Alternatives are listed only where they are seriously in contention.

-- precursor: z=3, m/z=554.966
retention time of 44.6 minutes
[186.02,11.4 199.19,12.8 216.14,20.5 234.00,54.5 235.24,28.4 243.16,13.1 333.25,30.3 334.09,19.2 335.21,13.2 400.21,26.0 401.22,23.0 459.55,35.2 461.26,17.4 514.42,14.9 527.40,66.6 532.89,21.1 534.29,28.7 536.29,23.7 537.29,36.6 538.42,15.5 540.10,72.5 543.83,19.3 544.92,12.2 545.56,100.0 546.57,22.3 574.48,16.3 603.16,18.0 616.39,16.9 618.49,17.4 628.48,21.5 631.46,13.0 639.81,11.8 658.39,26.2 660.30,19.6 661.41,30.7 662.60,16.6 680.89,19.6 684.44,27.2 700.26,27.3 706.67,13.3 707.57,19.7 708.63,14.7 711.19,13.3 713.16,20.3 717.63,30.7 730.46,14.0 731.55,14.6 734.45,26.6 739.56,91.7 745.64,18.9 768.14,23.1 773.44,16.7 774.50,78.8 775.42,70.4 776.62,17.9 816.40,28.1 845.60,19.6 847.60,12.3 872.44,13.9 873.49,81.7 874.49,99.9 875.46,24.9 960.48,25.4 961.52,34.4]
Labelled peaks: {"243.16": "b_2", "461.26": "y_4", "545.56": "b_9^2+", "574.48": "y_5", "603.16": "y_10^2+", "660.30": "y_11^2+", "684.44": "y_6-H2O", "711.19": "y_12^2+", "734.45": "b_6", "739.56": "y_13^2+", "816.40": "y_7", "847.60": "b_7", "961.52": "b_8"}
Top candidate: K[Carbamidomethyl]GTDFQLNQLEGKK
Certainty: about even, 55%
Other possibilities: [Carbamidomethyl]-KGTDFQLNQLEGKK, less likely, 30%
The fragments leave the site open.
Observed mass: 1661.876 Da

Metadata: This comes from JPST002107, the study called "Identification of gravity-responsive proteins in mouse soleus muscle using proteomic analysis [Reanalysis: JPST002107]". Derived from Mus musculus. Protein digestion was performed with trypsin. Instrument: LTQ Orbitrap Elite, CID. Expect fragment mass errors of up to 0.5 m/z.